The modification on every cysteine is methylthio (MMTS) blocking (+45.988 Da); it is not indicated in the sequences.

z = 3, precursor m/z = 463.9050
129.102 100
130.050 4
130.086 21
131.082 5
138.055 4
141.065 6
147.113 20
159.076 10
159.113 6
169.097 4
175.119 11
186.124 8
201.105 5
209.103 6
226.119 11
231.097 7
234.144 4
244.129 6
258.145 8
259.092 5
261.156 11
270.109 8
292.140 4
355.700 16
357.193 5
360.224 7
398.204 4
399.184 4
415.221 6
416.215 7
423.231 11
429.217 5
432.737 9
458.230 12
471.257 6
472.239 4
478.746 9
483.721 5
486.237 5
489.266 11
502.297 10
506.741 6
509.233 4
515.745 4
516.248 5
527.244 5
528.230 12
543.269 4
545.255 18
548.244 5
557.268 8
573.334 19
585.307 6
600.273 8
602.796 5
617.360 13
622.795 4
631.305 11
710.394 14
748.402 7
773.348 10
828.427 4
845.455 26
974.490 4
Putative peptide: KGTEEPMKEVNK 0.99
Mods: none
Molecular formula: C58H100N16O21S
Measured neutral mass: 1388.693 Da
Order not shown by the fragments: T3-E4
Peaks accounted for: y1-H2O = 129.102, y1-NH3 = 130.086, y2^2 = 131.082, int(GT-H2O) = 141.065, y1 = 147.113, int(GT) = 159.076, b2-NH3 = 169.097, b2 = 186.124, int(TE) = 231.097, y2-NH3 = 244.129, int(KE) = 258.145, int(EE) = 259.092, y2 = 261.156, int(PMK) = 357.193, y3 = 360.224, b4-H2O = 398.204, b4-NH3 = 399.184, b4 = 416.215, y7^2 = 423.231, precursor-NH3^3 = 458.230, y4-H2O = 471.257, y4-NH3 = 472.239, y8-H2O^2 = 478.746, int(EPMK) = 486.237, y4 = 489.266, b9-H2O^2 = 506.741, b9^2 = 515.745, b9^2+i = 516.248, b5-H2O = 527.244, b5-NH3 = 528.230, y9-H2O^2 = 543.269, b5 = 545.255, int(PMKEV) = 585.307, y10^2 = 602.796, y5 = 617.360, y11-NH3^2 = 622.795, y11^2 = 631.305, y6 = 748.402, b7 = 773.348, y7-NH3 = 828.427, y7 = 845.455, y8 = 974.490

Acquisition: organism=Marchantia polymorpha. Digestion: trypsin. Fragmentation by HCD; spectra measured on Orbitrap Exploris 480.